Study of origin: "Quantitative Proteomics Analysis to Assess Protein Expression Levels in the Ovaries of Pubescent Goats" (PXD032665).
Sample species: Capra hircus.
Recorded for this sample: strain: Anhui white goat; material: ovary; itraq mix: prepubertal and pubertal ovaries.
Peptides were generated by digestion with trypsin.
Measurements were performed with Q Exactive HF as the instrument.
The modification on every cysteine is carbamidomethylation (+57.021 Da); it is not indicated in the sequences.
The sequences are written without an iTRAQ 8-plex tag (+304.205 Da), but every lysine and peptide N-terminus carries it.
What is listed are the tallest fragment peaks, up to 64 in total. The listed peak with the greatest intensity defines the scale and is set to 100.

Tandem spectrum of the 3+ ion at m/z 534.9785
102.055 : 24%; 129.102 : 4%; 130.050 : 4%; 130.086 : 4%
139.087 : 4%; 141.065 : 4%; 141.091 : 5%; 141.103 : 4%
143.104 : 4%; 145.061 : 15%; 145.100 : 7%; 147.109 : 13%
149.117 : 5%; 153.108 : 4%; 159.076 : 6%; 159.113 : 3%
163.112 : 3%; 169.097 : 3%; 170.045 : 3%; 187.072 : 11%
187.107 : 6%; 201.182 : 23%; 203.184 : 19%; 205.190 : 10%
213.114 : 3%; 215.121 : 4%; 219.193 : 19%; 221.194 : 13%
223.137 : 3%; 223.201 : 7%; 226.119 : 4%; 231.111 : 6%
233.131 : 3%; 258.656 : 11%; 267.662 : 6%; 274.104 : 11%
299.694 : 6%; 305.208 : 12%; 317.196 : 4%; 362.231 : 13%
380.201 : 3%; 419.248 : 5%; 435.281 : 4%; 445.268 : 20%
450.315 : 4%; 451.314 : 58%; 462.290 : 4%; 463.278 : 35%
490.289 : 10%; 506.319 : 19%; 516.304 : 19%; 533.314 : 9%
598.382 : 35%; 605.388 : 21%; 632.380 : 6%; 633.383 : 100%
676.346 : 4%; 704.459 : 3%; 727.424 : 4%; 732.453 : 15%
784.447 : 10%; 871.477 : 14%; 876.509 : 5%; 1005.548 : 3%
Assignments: 451.314 is y1 +K, 598.382 is y2 +F, 299.694 is y2++, 727.424 is y3 +E, 784.447 is y4 +G, 871.477 is y5 +S, 362.231 is b1 +G, 463.278 is b2 +T, 633.383 is b4 +AV, 732.453 is b5 +V, 876.509 is b7 +SG, 1005.548 is b8 +E, 445.268 is b2-H2O, 516.304 is b3-H2O, 435.281 is a2, 506.319 is a3, 605.388 is a4, 704.459 is a5, 145.061 is internal SG, 159.076 is internal GE-CO, 159.113 is internal VS-CO, 169.097 is internal VS-H2O, 187.072 is internal GE, 187.107 is internal VS, 274.104 is internal SGE, 102.055 is immonium E, 305.208 is whole tag
Proposed sequence: GTAVVSGEFK
Assignment confidence: 0.99
Other possibilities: none found
Calculated monoisotopic mass: 1601.9238 Da
Measured neutral mass: 1601.914 Da